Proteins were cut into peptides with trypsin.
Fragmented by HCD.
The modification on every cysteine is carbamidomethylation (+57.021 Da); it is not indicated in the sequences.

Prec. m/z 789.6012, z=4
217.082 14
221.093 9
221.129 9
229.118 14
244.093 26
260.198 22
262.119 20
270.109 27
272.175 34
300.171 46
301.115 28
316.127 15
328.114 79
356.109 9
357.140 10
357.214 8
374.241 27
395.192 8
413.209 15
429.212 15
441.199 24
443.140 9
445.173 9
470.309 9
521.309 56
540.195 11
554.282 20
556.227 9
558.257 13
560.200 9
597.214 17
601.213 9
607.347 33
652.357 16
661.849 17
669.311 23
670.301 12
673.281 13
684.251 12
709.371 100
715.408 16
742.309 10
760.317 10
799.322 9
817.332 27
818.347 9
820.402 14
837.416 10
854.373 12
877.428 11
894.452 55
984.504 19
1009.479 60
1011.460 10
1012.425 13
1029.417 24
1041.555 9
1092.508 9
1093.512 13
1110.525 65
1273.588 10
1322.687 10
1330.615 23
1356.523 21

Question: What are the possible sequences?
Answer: LWEEDSGPDPDDLLDQGYTDGQGMFNLK
Confidence in the match: firm

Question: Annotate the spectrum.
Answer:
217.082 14 internal-TD
221.093 9 internal-GY
221.129 9 ?
229.118 14 internal-DL
244.093 26 internal-DQ
260.198 22 y2
262.119 20 internal-FN
270.109 27 internal-GPD
272.175 34 a2
300.171 46 b2
301.115 28 internal-DQG
316.127 15 internal-WE
328.114 79 internal-DPD
356.109 9 ?
357.140 10 internal-DSGP
357.214 8 y3-NH3
374.241 27 y3
395.192 8 ?
413.209 15 ?
429.212 15 b3
441.199 24 internal-PDDL
443.140 9 internal-DPDD
445.173 9 internal-WEE
470.309 9 ?
521.309 56 y4
540.195 11 internal-PDPDD
554.282 20 internal-PDDLL
556.227 9 ?
558.257 13 b4
560.200 9 internal-WEED
597.214 17 ?
601.213 9 ?
607.347 33 ?
652.357 16 ?
661.849 17 ?
669.311 23 internal-PDDLLD
670.301 12 ?
673.281 13 b5
684.251 12 ?
709.371 100 y6
715.408 16 ?
742.309 10 b6-H2O
760.317 10 b6
799.322 9 b7-H2O
817.332 27 b7
818.347 9 ?
820.402 14 y7-NH3
837.416 10 ?
854.373 12 ?
877.428 11 y8-NH3
894.452 55 y8
984.504 19 ?
1009.479 60 y9
1011.460 10 ?
1012.425 13 ?
1029.417 24 b9
1041.555 9 ?
1092.508 9 y10-H2O
1093.512 13 ?
1110.525 65 y10
1273.588 10 y11
1322.687 10 ?
1330.615 23 y12
1356.523 21 b12